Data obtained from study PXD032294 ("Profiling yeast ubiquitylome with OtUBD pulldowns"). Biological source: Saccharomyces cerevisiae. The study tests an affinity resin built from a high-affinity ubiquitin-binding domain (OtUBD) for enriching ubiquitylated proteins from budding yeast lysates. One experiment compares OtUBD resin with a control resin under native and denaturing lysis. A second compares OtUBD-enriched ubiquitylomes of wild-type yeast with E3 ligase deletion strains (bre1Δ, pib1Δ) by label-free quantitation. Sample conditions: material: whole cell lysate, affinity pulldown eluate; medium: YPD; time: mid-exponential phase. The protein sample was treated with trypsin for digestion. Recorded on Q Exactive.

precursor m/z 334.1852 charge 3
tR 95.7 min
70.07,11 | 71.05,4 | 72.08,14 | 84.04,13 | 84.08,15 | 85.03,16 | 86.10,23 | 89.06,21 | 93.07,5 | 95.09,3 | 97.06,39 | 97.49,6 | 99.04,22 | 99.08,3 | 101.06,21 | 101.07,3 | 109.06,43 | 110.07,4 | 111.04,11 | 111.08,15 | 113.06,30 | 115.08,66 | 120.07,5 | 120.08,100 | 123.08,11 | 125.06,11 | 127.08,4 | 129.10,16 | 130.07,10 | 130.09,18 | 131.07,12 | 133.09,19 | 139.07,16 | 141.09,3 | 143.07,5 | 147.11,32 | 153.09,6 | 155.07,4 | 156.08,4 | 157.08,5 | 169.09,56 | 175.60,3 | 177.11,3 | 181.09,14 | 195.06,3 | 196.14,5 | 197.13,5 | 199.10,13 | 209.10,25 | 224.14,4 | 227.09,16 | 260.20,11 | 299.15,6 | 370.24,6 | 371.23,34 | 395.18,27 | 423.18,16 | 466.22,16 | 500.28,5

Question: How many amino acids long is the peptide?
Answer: 8 residues.

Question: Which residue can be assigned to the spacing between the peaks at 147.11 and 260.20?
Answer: The gap amounts to 113.09; the matching residue is leucine or isoleucine (L/I) at residue mass 113.08.

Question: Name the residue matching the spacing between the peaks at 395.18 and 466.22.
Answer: The gap comes to 71.04. The residue that fits is alanine (A), residue mass 71.04.

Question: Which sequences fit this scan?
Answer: AHWAFQLK
Match confidence: 0.90

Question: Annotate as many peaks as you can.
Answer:
* 120.08 = F immonium
* 371.23 = y3-NH3
* 147.11 = y1
* 395.18 = b3
* 209.10 = b2
* 86.10 = L/I immonium
* 130.09 = y1-NH3
* 466.22 = b4
* 129.10 = y1-H2O
* 84.08 = K-NH3 immonium
* 84.04 = Q-NH3 immonium
* 260.20 = y2
* 370.24 = y3-H2O
* 110.07 = H immonium
* 101.07 = Q immonium

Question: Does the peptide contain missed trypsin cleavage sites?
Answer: There are none.

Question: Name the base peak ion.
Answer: Ion: F immonium. m/z: 120.08. Corresponds to the immonium ion of phenylalanine.